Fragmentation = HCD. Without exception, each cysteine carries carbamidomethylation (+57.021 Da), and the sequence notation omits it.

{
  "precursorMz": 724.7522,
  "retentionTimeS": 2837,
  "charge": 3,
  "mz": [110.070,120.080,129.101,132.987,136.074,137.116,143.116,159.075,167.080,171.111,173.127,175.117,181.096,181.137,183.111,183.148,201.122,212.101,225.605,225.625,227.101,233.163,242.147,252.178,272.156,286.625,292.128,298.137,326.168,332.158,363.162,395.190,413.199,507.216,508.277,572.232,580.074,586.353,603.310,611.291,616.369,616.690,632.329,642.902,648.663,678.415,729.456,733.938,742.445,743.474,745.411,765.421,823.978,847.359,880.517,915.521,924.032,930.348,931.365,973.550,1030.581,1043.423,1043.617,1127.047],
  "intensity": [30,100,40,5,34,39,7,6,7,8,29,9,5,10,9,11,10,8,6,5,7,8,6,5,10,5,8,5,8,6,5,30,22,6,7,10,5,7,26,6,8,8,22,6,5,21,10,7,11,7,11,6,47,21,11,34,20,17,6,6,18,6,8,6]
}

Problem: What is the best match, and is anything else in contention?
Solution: [-17.0265]-QTLSIYQALKKGLLSAEVAR
Confidence: secure, 99%

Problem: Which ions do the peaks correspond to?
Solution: 175.117 y1; 632.329 y6; 745.411 y7; 915.521 y9; 1043.617 y10; 586.353 y11²⁺; 642.902 y12²⁺; 678.415 y13²⁺; 742.445 y14²⁺; 823.978 y15²⁺; 880.517 y16²⁺; 924.032 y17²⁺; 326.168 b3; 413.199 b4; 733.938 y14-NH3²⁺; 395.190 b4-H2O; 508.277 b5-H2O; 272.156 int LSA; 363.162 int YQA; 136.074 imm(Y)

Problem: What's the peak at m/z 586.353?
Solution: m/z 586.353 corresponds to y11²⁺, i.e. the last 11 residues (KKGLLSAEVAR), charge 2+.

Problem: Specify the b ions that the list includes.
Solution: b3 and b4.

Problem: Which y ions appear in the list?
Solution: y1, y6, y7, y9, y10, y11, y12, y13, y14, y15, y16 and y17.

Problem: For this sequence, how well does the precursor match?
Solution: Calculated m/z 724.7511 implies an error of +1.5 ppm.